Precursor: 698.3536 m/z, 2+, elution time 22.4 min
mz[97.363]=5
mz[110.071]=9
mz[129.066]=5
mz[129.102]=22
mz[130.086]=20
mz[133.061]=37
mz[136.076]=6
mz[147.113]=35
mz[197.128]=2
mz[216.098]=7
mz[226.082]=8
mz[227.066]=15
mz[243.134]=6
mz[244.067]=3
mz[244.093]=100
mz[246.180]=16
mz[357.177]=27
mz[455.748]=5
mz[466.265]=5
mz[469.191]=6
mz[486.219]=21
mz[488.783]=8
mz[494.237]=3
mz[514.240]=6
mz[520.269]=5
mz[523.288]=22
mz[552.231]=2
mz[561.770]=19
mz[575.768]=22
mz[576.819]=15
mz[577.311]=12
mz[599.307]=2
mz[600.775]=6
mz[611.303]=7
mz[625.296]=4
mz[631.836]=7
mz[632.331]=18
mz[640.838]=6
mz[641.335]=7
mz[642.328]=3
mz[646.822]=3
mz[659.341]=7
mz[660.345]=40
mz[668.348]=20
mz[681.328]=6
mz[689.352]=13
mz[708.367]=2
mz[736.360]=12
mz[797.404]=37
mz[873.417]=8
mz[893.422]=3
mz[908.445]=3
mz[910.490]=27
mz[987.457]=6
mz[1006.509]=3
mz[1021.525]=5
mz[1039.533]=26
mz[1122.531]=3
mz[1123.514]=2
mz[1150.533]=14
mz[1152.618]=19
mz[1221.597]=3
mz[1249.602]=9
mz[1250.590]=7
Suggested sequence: DQLELHHGGYVK
Probability: 99%
Modified residues: none | Formula: C62H94N18O19 | Precursor error: -1.2 ppm | Explained intensity: 79% | Source protein: Thioredoxin reductase (Pden_2208, A1B456) | Taxon: Paracoccus denitrificans | Measured neutral mass: 1394.693 Da
Interpreted peaks:
147.113 y1
246.180 y2
466.265 y4
523.288 y5
660.345 y6
797.404 y7
910.490 y8
455.748 y8(2+)
1039.533 y9
520.269 y9(2+)
1152.618 y10
576.819 y10(2+)
640.838 y11(2+)
244.093 b2
357.177 b3
486.219 b4
599.307 b5
736.360 b6
873.417 b7
987.457 b9
494.237 b9(2+)
1150.533 b10
575.768 b10(2+)
1249.602 b11
625.296 b11(2+)
129.102 y1-H2O
130.086 y1-NH3
1021.525 y9-H2O
631.836 y11-H2O(2+)
632.331 y11-NH3(2+)
226.082 b2-H2O
227.066 b2-NH3
469.191 b4-NH3
216.098 a2
708.367 a6
1122.531 a10
1221.597 a11
689.352 p-H2O(2+)
243.134 int. LE
110.071 Imm-H
136.076 Imm-Y
641.335 y11(2+) 13C

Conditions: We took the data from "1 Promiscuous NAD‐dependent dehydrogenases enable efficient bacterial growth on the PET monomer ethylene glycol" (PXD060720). The origin of the sample is Paracoccus denitrificans SD1. Recorded for this sample: material: cells. The enzyme used for digestion was trypsin. Spectra were acquired by HCD fragmentation; the instrument was Orbitrap Exploris 480.